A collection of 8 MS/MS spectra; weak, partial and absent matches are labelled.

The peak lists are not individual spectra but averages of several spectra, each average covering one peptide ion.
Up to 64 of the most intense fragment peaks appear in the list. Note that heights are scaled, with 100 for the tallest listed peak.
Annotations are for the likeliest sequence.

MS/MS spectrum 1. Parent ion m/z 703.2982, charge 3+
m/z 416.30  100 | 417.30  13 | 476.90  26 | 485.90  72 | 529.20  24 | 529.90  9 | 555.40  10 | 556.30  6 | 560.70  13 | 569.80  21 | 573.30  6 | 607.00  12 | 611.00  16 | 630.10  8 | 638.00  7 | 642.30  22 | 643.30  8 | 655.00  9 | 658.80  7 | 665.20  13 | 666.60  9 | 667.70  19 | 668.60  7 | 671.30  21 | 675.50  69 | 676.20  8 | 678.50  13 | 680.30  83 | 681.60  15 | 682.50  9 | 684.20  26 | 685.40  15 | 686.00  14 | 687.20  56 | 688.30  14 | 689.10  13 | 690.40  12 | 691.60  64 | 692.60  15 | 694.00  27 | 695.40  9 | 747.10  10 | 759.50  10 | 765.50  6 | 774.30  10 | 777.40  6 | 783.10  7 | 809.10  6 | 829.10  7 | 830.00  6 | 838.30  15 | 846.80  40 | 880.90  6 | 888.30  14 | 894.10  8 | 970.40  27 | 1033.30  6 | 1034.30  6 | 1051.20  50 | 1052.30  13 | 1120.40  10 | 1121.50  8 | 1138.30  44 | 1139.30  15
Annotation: 416.30 -> y_4; 970.40 -> y_10; 485.90 -> y_10 2+; 529.20 -> y_11 2+ +S; 611.00 -> y_12 2+ +Y; 888.30 -> b_8; 1051.20 -> b_9 +Y; 1138.30 -> b_10 +S; 569.80 -> b_10 2+; 675.50 -> b_12 2+ +PN; 747.10 -> b_14 2+ +GS; 846.80 -> b_16 2+ +AQ; 684.20 -> y_7-H2O; 1033.30 -> b_9-H2O; 1034.30 -> b_9-NH3; 560.70 -> b_10-H2O 2+; 417.30 -> y_4 iso1; 1052.30 -> b_9 iso1; 1139.30 -> b_10 iso1
Proposed peptides: {"QQSQEDGDYSPNGSAQPGDK": "very likely"}

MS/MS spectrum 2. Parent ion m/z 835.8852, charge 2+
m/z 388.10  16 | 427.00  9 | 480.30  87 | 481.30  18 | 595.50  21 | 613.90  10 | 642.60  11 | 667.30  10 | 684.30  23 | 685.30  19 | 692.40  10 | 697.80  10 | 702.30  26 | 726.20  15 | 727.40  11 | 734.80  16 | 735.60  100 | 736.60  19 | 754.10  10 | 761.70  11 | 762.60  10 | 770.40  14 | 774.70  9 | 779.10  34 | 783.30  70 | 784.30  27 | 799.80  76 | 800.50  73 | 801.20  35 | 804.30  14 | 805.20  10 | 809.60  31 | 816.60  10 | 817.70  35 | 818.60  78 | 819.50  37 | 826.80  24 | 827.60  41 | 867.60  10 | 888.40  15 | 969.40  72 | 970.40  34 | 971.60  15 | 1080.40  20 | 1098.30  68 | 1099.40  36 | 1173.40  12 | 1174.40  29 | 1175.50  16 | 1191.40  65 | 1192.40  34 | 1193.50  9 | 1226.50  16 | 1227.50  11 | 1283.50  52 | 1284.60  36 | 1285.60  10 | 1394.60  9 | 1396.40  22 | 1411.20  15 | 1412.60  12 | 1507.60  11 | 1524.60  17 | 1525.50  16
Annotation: 480.30 -> y_4; 726.20 -> y_6 +MD; 783.30 -> y_7 +G; 969.40 -> y_8 +W; 1098.30 -> y_9 +E; 1226.50 -> y_10 +K; 613.90 -> y_10 2+; 1283.50 -> y_11 +G; 735.60 -> y_12 2+ +W; 779.10 -> y_13 2+ +S; 388.10 -> b_3 +NSW; 702.30 -> b_6 +GKE; 888.40 -> b_7 +W; 1191.40 -> b_10 +GMD; 1524.60 -> b_13 +GYI; 1080.40 -> y_9-H2O; 684.30 -> b_6-H2O; 1173.40 -> b_10-H2O; 1174.40 -> b_10-NH3; 1507.60 -> b_13-NH3; 826.80 -> precursor-H2O 2+; 481.30 -> y_4 iso1; 784.30 -> y_7 iso1; 970.40 -> y_8 iso1; 1099.40 -> y_9 iso1; 1175.50 -> b_10-NH3 iso1; 1192.40 -> b_10 iso1; 1227.50 -> y_10 iso1; 1284.60 -> y_11 iso1; 1525.50 -> b_13 iso1
Proposed peptides: {"NSWGKEWGMDGYIK": "near certain"}

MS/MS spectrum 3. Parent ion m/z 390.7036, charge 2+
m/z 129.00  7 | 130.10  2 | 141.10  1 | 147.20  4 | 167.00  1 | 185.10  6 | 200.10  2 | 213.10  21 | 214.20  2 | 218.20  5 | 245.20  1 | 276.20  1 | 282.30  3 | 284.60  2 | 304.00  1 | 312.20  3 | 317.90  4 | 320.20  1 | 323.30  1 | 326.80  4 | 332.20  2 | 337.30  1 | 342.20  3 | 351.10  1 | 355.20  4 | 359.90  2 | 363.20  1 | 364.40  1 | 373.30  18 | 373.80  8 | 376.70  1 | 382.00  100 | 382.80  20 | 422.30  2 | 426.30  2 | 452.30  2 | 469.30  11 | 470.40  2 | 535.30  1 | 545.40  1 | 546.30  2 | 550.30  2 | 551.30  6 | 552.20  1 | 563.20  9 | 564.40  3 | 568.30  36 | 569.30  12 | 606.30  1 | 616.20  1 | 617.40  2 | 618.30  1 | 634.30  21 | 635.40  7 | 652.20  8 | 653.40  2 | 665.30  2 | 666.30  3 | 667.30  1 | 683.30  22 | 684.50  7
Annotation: 147.20 -> y_1 +K; 218.20 -> y_2 +A; 355.20 -> y_3 +H; 469.30 -> y_4 +N; 568.30 -> y_5 +V; 683.30 -> y_6 +D; 342.20 -> y_6 2+; 213.10 -> b_2 +PD; 312.20 -> b_3 +V; 563.20 -> b_5 +NH; 634.30 -> b_6 +A; 550.30 -> y_5-H2O; 551.30 -> y_5-NH3; 665.30 -> y_6-H2O; 666.30 -> y_6-NH3; 185.10 -> a_2; 382.00 -> precursor-H2O 2+; 470.40 -> y_4 iso1; 552.20 -> y_5-NH3 iso1; 569.30 -> y_5 iso1; 635.40 -> b_6 iso1; 667.30 -> y_6-NH3 iso1
Proposed peptides: {"PDVNHAK": "near certain"}

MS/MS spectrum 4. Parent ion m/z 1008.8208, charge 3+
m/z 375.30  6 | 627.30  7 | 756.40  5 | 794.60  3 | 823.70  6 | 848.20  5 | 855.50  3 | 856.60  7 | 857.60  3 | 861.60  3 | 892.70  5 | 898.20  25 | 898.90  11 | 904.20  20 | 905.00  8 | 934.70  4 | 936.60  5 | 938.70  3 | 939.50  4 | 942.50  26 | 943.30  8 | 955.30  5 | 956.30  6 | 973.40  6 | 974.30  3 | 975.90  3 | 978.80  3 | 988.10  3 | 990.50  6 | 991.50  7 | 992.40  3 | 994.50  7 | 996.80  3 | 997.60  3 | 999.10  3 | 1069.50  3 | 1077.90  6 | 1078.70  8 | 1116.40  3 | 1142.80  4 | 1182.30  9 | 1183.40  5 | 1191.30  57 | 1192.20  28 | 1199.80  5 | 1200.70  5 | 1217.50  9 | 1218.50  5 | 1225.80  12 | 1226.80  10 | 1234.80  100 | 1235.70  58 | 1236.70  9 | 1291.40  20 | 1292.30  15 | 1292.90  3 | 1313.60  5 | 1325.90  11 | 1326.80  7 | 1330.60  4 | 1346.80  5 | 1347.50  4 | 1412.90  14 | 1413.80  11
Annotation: 375.30 -> y_3 +SIR; 756.40 -> y_6 +EHD; 855.50 -> y_7 +V; 1116.40 -> y_9 +C[Carbamidomethyl]T; 1217.50 -> y_10 +T; 1330.60 -> y_11 +I; 856.60 -> y_14 2+ +PHF; 934.70 -> y_15 2+ +R; 1142.80 -> y_19 2+; 1191.30 -> y_20 2+ +P; 1234.80 -> y_21 2+ +S; 1291.40 -> y_22 2+ +I; 1412.90 -> y_24 2+ +DQ; 942.50 -> y_24 3+; 1199.80 -> b_21 2+; 1325.90 -> b_23 2+ +HD; 939.50 -> y_8-NH3; 1182.30 -> y_20-H2O 2+; 1225.80 -> y_21-H2O 2+; 904.20 -> y_23 3+ or b_16 2+; 1218.50 -> y_10 iso1
Proposed peptides: {"TVDQISPEEGTRPHFITC[Carbamidomethyl]TVEHDSIR": "near certain"}

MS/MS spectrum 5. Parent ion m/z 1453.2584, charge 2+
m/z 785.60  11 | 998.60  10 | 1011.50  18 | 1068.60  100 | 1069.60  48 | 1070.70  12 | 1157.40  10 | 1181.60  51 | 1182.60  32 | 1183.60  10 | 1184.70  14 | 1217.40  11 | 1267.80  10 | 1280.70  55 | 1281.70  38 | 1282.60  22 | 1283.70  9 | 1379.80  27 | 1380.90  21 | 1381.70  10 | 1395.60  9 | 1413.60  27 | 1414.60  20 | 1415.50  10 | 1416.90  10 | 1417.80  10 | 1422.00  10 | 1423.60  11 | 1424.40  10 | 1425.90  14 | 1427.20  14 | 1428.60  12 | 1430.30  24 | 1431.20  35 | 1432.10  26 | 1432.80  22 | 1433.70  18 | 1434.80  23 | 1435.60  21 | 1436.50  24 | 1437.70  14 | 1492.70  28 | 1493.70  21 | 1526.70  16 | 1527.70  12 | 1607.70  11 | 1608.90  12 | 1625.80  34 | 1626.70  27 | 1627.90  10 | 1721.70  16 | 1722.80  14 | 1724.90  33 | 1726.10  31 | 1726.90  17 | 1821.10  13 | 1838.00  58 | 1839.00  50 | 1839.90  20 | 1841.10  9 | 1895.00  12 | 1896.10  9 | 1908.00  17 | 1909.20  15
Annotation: 1011.50 -> y_8; 1068.60 -> y_9 +G; 1181.60 -> y_10 +L; 1280.70 -> y_11 +V; 1379.80 -> y_12 +V; 1492.70 -> y_13 +I; 1908.00 -> y_17; 998.60 -> b_8; 1184.70 -> b_10 +SV; 1413.60 -> b_12 +ND; 1526.70 -> b_13 +I; 1625.80 -> b_14 +V; 1724.90 -> b_15 +V; 1838.00 -> b_16 +L; 1895.00 -> b_17 +G; 1395.60 -> b_12-H2O; 1607.70 -> y_14 or b_14-H2O; 1069.60 -> y_9 iso1; 1182.60 -> y_10 iso1; 1281.70 -> y_11 iso1; 1380.90 -> y_12 iso1; 1414.60 -> b_12 iso1; 1493.70 -> y_13 iso1; 1527.70 -> b_13 iso1; 1626.70 -> b_14 iso1; 1726.10 -> b_15 iso1; 1839.00 -> b_16 iso1; 1896.10 -> b_17 iso1; 1909.20 -> y_17 iso1
Proposed peptides: {"TIKHELFESVNDIVVLGPEQFYATR": "near certain"}

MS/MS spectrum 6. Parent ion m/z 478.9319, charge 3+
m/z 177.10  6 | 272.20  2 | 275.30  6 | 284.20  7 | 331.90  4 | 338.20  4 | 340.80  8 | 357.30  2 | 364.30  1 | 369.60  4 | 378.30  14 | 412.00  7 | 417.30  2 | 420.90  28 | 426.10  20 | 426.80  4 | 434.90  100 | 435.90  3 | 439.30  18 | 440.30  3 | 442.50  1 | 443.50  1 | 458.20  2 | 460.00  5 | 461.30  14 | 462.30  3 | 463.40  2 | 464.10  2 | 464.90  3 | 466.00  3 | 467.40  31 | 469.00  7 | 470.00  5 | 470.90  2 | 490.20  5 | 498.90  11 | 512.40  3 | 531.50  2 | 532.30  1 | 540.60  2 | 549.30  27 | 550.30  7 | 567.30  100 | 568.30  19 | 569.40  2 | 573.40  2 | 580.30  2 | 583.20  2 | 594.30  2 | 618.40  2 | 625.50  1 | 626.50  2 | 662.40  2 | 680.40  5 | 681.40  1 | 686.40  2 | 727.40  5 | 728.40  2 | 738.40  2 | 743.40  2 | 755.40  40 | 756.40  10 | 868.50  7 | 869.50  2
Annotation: 680.40 -> y_6; 340.80 -> y_6 2+; 868.50 -> y_8 +TS; 434.90 -> y_8 2+; 498.90 -> y_9 2+ +K; 338.20 -> b_3 +VHT; 439.30 -> b_4 +T; 567.30 -> b_5 +K; 755.40 -> b_7 +TS; 378.30 -> b_7 2+; 420.90 -> b_12 3+; 662.40 -> y_6-H2O; 426.10 -> y_8-H2O 2+ or y_8-NH3 2+; 549.30 -> y_10 2+ or b_5-H2O; 440.30 -> b_4 iso1; 568.30 -> b_5 iso1; 681.40 -> y_6 iso1; 756.40 -> b_7 iso1; 869.50 -> y_8 iso1
Proposed peptides: {"VHTTKTSGHPTLR": "likely"}

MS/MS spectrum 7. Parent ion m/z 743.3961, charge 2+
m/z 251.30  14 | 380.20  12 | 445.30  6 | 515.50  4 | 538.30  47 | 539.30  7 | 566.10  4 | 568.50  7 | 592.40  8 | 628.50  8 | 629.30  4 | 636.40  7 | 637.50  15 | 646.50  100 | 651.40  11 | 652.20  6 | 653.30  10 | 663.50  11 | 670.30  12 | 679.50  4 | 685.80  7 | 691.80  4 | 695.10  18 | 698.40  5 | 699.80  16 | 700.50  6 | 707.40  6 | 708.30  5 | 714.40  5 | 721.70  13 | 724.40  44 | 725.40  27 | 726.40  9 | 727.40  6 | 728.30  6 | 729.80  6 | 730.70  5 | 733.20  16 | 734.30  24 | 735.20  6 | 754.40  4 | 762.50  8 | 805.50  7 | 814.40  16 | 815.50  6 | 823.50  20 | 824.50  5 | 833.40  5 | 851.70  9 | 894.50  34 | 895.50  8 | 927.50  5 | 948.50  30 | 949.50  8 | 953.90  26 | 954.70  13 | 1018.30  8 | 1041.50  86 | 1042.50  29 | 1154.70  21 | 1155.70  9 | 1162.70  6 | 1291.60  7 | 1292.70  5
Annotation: 538.30 -> y_4; 653.30 -> y_5 +D; 724.40 -> y_6 +A; 823.50 -> y_7 +V; 894.50 -> y_8 +A; 1041.50 -> y_9 +F; 1154.70 -> y_10 +L; 1291.60 -> y_11 +H; 646.50 -> y_11 2+; 695.10 -> y_12 2+ +P; 445.30 -> b_4; 592.40 -> b_5 +F; 663.50 -> b_6 +A; 762.50 -> b_7 +V; 833.40 -> b_8 +A; 948.50 -> b_9 +D; 636.40 -> y_5-NH3; 707.40 -> y_6-NH3; 637.50 -> y_11-H2O 2+; 734.30 -> precursor-H2O 2+; 539.30 -> y_4 iso1; 725.40 -> y_6 iso1; 824.50 -> y_7 iso1; 895.50 -> y_8 iso1; 949.50 -> b_9 iso1; 1042.50 -> y_9 iso1; 1155.70 -> y_10 iso1; 1292.70 -> y_11 iso1
Proposed peptides: {"PPHLFAVADTVYR": "near certain"}

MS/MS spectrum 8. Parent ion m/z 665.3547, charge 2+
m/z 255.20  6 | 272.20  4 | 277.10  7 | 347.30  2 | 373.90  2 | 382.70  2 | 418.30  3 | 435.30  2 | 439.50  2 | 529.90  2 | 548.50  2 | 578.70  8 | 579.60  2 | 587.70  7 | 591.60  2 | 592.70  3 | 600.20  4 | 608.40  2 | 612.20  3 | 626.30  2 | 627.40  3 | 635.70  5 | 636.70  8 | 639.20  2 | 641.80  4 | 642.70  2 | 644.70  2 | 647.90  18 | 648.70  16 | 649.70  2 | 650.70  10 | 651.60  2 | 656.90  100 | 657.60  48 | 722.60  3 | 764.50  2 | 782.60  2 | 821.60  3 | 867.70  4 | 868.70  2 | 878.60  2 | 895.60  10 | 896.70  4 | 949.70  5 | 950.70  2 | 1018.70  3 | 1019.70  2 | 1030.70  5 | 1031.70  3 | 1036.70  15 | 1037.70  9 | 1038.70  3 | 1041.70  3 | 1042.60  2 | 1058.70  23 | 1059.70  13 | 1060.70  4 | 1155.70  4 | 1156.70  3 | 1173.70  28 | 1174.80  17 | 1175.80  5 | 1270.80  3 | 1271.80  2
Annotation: 272.20 -> y_2 +PR; 435.30 -> y_3 +Y; 548.50 -> y_4 +I; 722.60 -> y_6 +SS; 821.60 -> y_7 +V; 949.70 -> y_8 +Q; 1036.70 -> y_9 +S; 1173.70 -> y_10 +H; 608.40 -> b_5; 782.60 -> b_7 +SS; 895.60 -> b_8 +I; 1058.70 -> b_9 +Y; 255.20 -> y_2-NH3; 418.30 -> y_3-NH3; 1018.70 -> y_9-H2O; 764.50 -> b_7-H2O; 878.60 -> b_8-NH3; 1041.70 -> b_9-NH3; 867.70 -> a_8; 1030.70 -> a_9; 896.70 -> b_8 iso1; 950.70 -> y_8 iso1; 1037.70 -> y_9 iso1; 1042.60 -> b_9-NH3 iso1; 1059.70 -> b_9 iso1; 1174.80 -> y_10 iso1
Proposed peptides: {"RHSQVSSIYPR": "near certain"}

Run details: Sample organism: Rattus norvegicus. Frag. method: CID. Fragment tolerance: 0.5 m/z.